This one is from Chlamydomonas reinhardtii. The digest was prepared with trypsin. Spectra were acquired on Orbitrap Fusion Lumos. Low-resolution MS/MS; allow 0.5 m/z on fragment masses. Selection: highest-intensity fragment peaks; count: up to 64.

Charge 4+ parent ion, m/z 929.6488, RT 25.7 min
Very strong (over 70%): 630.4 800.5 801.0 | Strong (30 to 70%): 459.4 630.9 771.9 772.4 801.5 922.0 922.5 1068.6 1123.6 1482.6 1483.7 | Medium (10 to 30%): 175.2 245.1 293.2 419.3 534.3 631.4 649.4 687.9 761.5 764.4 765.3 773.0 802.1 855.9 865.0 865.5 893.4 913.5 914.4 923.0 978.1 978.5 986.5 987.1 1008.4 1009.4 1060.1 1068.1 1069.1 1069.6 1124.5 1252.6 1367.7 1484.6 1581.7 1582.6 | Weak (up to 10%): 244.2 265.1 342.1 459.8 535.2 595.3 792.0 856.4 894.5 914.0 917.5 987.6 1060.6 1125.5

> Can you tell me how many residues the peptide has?
It has 33 residues.

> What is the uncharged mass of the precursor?
The neutral mass is 3714.566 Da, from (m/z − 1.00728) × 4.

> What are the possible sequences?
RVYDDDEDDEDDVYENEGPADAGVDRPTSSLTR, confident

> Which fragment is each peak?
| m/z | ion |
|---|---|
| 175.2 | y1 |
| 419.3 | b3 |
| 534.3 | b4 |
| 535.2 | b4 isotope |
| 630.4 | y12++ |
| 649.4 | b5 |
| 687.9 | y13++ |
| 761.5 | y7 |
| 764.4 | b6 |
| 765.3 | b6 isotope |
| 771.9 | y15++ |
| 800.5 | y16++ |
| 855.9 | y17-H2O++ |
| 865.0 | y17++ |
| 893.4 | b7 |
| 894.5 | b7 isotope |
| 917.5 | y8 |
| 922.0 | y18++ |
| 986.5 | y19++ |
| 1008.4 | b8 |
| 1009.4 | b8 isotope |
| 1068.1 | y20++ |
| 1123.6 | b9 |
| 1124.5 | b9 isotope |
| 1252.6 | b10 |
| 1367.7 | b11 |
| 1482.6 | b12 |
| 1483.7 | b12 isotope |
| 1581.7 | b13 |
| 1582.6 | b13 isotope |